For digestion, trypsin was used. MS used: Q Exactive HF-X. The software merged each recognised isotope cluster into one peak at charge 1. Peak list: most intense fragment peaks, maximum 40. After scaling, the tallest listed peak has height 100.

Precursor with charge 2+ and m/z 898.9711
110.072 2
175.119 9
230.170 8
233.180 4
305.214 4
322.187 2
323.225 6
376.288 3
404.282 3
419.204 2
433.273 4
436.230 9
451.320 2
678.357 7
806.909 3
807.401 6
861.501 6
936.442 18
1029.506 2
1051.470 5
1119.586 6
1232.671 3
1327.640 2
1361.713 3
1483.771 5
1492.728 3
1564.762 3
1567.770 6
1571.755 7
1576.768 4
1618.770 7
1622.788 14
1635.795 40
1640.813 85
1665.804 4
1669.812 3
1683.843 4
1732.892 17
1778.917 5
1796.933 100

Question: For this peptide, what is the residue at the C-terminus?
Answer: Arginine, symbol R.

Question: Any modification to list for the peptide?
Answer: Yes, the peptide is modified: a TMTpro tag on K4.

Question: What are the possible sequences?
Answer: LAEK[+304.2071]DEEIENFR
P(correct): 99%
Competing matches: none close

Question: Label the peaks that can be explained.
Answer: 1796.933 (parent), 936.442 (y7), 175.119 (y1), 436.230 (y3), 678.357 (y5), 807.401 (y6), 861.501 (b5), 1119.586 (b7), 1483.771 (y9), 1051.470 (y8), 305.214 (cleaved tag), 1683.843 (y11), 806.909 (y10++), 1361.713 (b9), 1232.671 (b8), 322.187 (y2), 419.204 (y3-NH3)